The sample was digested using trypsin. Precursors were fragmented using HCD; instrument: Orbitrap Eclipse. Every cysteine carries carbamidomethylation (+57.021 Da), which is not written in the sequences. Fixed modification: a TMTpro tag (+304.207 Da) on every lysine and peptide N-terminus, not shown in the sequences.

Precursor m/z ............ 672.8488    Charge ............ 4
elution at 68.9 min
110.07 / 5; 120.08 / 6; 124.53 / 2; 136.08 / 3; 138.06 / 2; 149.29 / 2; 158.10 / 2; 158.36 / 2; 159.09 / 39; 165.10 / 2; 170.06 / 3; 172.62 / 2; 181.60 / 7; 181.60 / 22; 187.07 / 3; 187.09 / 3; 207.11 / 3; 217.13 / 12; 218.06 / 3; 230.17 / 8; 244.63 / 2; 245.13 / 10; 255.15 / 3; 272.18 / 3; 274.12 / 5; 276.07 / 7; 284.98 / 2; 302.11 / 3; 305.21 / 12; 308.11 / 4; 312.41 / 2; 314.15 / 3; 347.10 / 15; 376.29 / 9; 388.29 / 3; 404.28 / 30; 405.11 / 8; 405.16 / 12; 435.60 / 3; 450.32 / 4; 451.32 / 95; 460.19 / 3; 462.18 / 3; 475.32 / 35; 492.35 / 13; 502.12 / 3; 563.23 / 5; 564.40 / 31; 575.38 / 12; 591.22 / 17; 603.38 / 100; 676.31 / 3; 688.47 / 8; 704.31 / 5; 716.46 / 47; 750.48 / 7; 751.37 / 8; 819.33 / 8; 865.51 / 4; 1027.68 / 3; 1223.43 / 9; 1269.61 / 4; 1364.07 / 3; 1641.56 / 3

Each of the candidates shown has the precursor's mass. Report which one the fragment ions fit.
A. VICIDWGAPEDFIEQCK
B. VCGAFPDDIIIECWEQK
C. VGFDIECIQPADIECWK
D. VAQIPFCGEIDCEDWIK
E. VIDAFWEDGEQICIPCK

Best fit: D
Ion types: b and y; matched: 2 for A, 2 for B, 2 for C, 9 for D and 2 for E.

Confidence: confident, 99%
Peak annotations:
m/z 603.38: b3
m/z 451.32: y1
m/z 716.46: b4
m/z 159.09: immonium W
m/z 475.32: b2
m/z 564.40: y2
m/z 404.28: b1
m/z 591.22: internal PFCGE
m/z 347.10: internal CGE
m/z 217.13: internal PF-CO
m/z 575.38: a3
m/z 405.16: internal PFC
m/z 305.21: cleaved tag
m/z 245.13: internal PF
m/z 376.29: a1
m/z 405.11: internal DCE
m/z 688.47: a4
m/z 750.48: y3
m/z 276.07: internal DC
m/z 120.08: immonium F
m/z 274.12: internal DW-CO
m/z 704.31: internal PFCGEI
m/z 1269.61: y7
m/z 308.11: internal FC
m/z 865.51: y4
m/z 462.18: internal PFCG
m/z 218.06: internal CG
m/z 187.07: internal GE
m/z 302.11: internal DW
m/z 460.19: internal CGEI